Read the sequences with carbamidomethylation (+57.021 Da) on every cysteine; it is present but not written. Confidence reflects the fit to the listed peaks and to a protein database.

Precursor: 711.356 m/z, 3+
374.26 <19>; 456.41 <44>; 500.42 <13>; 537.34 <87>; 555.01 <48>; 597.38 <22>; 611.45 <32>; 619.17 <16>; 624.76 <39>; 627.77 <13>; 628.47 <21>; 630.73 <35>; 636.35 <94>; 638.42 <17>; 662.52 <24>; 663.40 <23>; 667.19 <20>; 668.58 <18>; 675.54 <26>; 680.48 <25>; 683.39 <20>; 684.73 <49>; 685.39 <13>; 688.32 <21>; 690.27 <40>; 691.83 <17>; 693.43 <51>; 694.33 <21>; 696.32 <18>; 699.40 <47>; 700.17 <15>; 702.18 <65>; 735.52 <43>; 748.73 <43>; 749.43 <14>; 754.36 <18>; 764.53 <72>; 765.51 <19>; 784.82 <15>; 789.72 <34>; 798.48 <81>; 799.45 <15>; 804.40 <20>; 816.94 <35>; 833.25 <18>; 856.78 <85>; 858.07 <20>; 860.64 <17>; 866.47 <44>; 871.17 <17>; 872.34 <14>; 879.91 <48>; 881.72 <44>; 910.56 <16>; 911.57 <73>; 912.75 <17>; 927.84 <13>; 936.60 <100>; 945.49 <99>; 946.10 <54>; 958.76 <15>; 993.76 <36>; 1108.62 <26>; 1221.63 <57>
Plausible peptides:
  LEQEYSKDDIFQVYLNK [99%]
Mods: none | Bond coverage: 14 of 16 | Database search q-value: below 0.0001 | Source protein: Penicillin binding protein 2 (pbpB, A0A0H3KCS5)
Peak labels: 374.26 y3, 537.34 y4, 636.35 y5, 764.53 y6, 911.57 y7, 627.77 y10++, 691.83 y11++, 735.52 y12++, 816.94 y13++, 881.72 y14++, 945.49 y15++, 630.73 y15+++, 500.42 b4, 1108.62 b9, 555.01 b9++, 1221.63 b10, 611.45 b10++, 684.73 b11++, 748.73 b12++, 798.48 b13++, 879.91 b14++, 936.60 b15++, 993.76 b16++, 871.17 b14-H2O++, 765.51 y6 13C, 912.75 y7 13C

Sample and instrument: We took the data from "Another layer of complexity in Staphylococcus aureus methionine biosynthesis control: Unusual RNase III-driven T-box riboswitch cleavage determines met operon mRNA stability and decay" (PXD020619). In terms of species, the sample is from Staphylococcus aureus subsp. aureus str. Newman. Sample details: strain: Newman; material: cells; medium: chemically defined medium without methionine; treatment: methionine addition after methionine deprivation; dose: 10 mM methionine; time: 240 min after methionine addition; method: Orbitrap Elite, label-free. The protein sample was treated with trypsin for digestion. The experiment used CID for fragmentation. Fragment masses are of low resolution, good to about 0.5 m/z.